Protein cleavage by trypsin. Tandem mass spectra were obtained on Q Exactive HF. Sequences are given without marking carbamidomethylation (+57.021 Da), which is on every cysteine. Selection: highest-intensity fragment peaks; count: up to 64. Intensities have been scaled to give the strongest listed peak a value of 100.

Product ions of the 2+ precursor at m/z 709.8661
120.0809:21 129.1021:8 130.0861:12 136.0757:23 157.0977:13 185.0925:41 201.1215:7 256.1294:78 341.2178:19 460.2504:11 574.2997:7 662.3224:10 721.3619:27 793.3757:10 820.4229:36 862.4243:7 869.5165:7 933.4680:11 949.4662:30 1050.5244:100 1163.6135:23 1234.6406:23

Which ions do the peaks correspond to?
  460.2504 y4
  574.2997 y5 +N
  721.3619 y6 +F
  820.4229 y7 +V
  949.4662 y8 +E
  1050.5244 y9 +T
  1163.6135 y10 +I
  1234.6406 y11 +A
  185.0925 b2 +SP
  256.1294 b3 +A
  157.0977 a2
  120.0809 immonium F

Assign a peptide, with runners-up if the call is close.
#1 SPAITEVFNPTSR: confident

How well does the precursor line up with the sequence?
m/z (calc) = 709.8673; error = -1.8 ppm.

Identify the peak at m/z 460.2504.
m/z 460.2504 is assigned as y4, that is, the last 4 residues (PTSR), charge 1+.

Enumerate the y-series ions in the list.
y4, y5, y6, y7, y8, y9, y10 and y11.